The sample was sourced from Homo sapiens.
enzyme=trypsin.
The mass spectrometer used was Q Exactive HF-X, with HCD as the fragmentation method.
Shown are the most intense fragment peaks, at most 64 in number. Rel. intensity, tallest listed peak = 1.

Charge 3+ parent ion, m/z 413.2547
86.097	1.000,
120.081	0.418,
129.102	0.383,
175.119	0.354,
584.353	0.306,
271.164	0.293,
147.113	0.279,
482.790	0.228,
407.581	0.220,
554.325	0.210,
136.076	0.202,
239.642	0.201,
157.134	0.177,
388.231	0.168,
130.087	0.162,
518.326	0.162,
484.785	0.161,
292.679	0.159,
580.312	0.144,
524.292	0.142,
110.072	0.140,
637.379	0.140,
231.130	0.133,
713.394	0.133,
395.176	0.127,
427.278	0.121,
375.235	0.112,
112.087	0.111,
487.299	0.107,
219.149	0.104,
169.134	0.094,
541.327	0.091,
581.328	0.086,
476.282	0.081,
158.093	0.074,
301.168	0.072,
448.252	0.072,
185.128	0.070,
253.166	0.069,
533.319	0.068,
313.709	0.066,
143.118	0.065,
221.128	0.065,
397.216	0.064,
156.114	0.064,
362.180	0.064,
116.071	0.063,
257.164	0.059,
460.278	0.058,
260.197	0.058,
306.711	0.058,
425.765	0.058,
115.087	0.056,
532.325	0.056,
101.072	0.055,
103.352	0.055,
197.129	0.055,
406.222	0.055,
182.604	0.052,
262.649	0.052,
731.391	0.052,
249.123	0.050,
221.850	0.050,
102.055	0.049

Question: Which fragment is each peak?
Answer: {"L/I immonium": 86.097, "R-NH3 immonium": 112.087, "y1-NH3": 158.093, "int PV-CO": 169.134, "y1": 175.119, "int PV": 197.129, "b2-NH3": 253.166, "y2-NH3": 257.164, "b4-NH3++": 262.649, "b4++": 271.164, "y5++": 292.679, "y3": 388.231, "precursor-NH3+++": 407.581, "b7++": 425.765, "b8++": 482.790, "y8++": 484.785, "y4": 487.299, "b4-NH3": 524.292, "b9++": 532.325, "b4": 541.327, "y9-NH3++": 554.325, "y5": 584.353, "b5-NH3": 637.379}

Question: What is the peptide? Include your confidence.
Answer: {"IRDRLPVNVR": "99%"}

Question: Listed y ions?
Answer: y1, y3, y4, y5 and y8.

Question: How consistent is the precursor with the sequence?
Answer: Against the calculated m/z of 413.2544, the error is +0.6 ppm.

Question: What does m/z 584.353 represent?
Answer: Ion: y5. m/z: 584.353. Corresponds to the last 5 residues (PVNVR), charge 1+.

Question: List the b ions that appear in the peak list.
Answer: b4, b7, b8 and b9.